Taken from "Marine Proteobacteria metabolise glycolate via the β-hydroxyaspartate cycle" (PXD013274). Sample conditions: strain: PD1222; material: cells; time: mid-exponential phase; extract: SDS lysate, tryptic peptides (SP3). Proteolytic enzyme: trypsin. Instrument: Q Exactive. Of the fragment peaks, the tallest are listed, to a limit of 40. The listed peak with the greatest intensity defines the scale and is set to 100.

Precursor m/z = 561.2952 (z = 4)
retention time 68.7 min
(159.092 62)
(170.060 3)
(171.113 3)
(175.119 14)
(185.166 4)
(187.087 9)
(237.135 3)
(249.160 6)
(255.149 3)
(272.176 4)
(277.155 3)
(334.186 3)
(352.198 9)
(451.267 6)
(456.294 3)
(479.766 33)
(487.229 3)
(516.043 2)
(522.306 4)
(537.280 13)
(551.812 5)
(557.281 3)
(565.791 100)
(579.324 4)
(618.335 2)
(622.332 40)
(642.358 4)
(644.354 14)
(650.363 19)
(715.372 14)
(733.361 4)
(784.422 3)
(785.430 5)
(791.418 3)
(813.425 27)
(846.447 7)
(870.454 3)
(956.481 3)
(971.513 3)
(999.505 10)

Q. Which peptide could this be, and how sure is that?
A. LTHVAGAYWLGDASRPMLQR - confident

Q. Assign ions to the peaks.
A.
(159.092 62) [imm W]
(170.060 3) [?]
(171.113 3) [VA internal]
(175.119 14) [y1]
(185.166 4) [?]
(187.087 9) [?]
(237.135 3) [HV internal]
(249.160 6) [?]
(255.149 3) [?]
(272.176 4) [?]
(277.155 3) [?]
(334.186 3) [b3-H2O]
(352.198 9) [b3]
(451.267 6) [b4]
(456.294 3) [?]
(479.766 33) [y8++]
(487.229 3) [?]
(516.043 2) [?]
(522.306 4) [b5]
(537.280 13) [y9++]
(551.812 5) [?]
(557.281 3) [y10-NH3++]
(565.791 100) [y10++]
(579.324 4) [b6]
(618.335 2) [?]
(622.332 40) [y11++]
(642.358 4) [?]
(644.354 14) [y5]
(650.363 19) [b7]
(715.372 14) [y12++]
(733.361 4) [?]
(784.422 3) [?]
(785.430 5) [a8]
(791.418 3) [?]
(813.425 27) [b8]
(846.447 7) [?]
(870.454 3) [y7-NH3]
(956.481 3) [?]
(971.513 3) [a9]
(999.505 10) [b9]

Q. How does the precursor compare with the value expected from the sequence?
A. Taking 561.2942 as the calculated m/z, the error equals +1.8 ppm.

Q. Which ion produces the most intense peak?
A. The ion y10++ accounts for m/z 565.791: the last 10 residues (GDASRPMLQR), charge 2+.

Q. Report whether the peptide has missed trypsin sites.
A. None.

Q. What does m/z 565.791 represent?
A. The annotation at m/z 565.791 is y10++, which stands for the last 10 residues (GDASRPMLQR), charge 2+.